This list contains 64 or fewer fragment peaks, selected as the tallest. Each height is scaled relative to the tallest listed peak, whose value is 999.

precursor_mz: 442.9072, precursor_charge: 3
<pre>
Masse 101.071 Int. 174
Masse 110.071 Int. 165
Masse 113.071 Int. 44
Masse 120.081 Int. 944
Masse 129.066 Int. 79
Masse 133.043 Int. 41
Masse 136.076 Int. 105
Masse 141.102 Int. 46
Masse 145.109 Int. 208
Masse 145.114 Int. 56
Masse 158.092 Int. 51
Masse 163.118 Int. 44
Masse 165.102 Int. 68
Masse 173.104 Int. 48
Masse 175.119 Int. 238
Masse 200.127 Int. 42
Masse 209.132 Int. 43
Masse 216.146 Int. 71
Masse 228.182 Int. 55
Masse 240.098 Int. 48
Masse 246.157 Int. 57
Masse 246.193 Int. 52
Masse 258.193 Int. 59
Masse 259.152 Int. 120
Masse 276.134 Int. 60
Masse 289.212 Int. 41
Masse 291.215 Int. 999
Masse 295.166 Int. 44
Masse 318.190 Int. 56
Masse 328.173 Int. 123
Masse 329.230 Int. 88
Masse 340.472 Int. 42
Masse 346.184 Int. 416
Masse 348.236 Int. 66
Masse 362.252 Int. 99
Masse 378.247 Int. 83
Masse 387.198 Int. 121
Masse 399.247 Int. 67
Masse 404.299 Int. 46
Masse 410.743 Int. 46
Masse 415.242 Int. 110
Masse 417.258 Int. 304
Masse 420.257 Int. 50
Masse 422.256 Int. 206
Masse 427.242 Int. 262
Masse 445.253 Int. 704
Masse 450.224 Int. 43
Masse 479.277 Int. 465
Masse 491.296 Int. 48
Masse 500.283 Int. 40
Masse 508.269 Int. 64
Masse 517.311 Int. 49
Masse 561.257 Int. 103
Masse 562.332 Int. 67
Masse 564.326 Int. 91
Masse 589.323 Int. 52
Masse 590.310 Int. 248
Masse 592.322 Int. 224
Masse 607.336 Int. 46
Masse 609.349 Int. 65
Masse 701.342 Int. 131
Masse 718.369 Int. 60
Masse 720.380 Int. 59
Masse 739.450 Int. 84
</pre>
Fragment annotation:
291.215,y1
120.081,imm F
445.253,b3
479.277,y3
346.184,b2
417.258,a3
427.242,b3-H2O
590.310,y4-NH3
592.322,b4
145.109,intact tag
422.256,y2
101.071,imm Q
328.173,b2-H2O
259.152,b1
564.326,a4
276.134,FQ internal
718.369,y5-NH3
720.380,b5
318.190,a2
589.323,y4-H2O
607.336,y4
Call: [+144.1021]-NSVFQQGMK[+144.1021]
Conf.: 99%
Mass error: -0.6 ppm | Share of listed intensity explained: 66% | Residues the ladder does not order: none

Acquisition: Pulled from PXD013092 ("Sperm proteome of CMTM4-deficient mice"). The sample analysed here came from Mus musculus. Conditions of this sample: material: sperm; itraq mix: Cmtm4 knockout and wild type. Digestion protease: trypsin. Run on Q Exactive.